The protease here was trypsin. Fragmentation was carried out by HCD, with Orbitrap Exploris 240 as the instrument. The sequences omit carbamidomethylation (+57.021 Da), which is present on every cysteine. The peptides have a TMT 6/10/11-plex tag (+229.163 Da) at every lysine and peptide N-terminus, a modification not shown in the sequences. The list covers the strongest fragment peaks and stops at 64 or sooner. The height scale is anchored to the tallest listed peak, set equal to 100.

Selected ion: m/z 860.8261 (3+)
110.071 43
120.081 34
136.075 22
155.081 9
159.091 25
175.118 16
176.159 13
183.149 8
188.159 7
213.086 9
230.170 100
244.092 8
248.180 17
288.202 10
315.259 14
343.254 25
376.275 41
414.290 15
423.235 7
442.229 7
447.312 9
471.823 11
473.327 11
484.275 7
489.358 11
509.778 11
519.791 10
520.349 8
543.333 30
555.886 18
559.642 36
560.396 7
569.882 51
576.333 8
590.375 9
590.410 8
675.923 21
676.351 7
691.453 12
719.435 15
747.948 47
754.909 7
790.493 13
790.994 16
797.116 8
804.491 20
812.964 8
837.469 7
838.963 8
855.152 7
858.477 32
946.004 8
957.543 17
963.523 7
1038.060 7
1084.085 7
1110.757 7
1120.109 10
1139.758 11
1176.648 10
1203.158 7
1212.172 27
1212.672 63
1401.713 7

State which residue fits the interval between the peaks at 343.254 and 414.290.
For a gap of 71.036, the match is alanine (A), with residue mass 71.037.

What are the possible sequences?
LAEISDVWEEMKTTLK
Probability correct: 0.99
Other contenders: -

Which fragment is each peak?
  230.170 tag ion
  376.275 y1
  858.477 b6
  543.333 b3
  343.254 b1
  159.091 imm W
  957.543 b7
  414.290 b2
  315.259 a1
  691.453 y4
  489.358 y2
  590.375 y6²⁺
  590.410 y3
  1084.085 y14²⁺
  855.152 precursor-NH3³⁺
  1401.713 b10